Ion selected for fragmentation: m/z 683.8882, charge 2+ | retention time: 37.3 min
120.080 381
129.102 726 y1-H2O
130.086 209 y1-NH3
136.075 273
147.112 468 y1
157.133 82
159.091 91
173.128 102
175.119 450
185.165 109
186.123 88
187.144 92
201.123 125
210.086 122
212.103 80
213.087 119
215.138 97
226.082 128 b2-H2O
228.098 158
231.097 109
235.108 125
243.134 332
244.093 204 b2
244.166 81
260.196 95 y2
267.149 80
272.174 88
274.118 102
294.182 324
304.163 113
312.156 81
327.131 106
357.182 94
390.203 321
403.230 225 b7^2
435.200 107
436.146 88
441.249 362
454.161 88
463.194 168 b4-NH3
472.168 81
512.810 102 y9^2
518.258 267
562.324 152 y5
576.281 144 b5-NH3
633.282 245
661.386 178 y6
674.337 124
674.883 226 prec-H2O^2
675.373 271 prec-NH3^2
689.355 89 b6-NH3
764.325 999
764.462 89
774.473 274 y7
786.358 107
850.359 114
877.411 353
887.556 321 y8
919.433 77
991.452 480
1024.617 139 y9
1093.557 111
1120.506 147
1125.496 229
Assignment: QDVHLLVTNSLK
Reliability: confident, 99%
Modified residues: none
Calculated monoisotopic mass: 1365.7616 Da
Error: +0.2 ppm
Cleavages seen: 8 of 11
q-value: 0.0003
Neutral mass: 1365.762 Da
Stretches of unproven order: Q1-D2, T8-S10

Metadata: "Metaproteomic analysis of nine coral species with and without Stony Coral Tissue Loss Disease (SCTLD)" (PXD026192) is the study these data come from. Recorded for this sample: organism: Dichocoenia stokesii; material: coral nubbin (tissue with skeleton). Digested with trypsin. Measured on Orbitrap Fusion Lumos.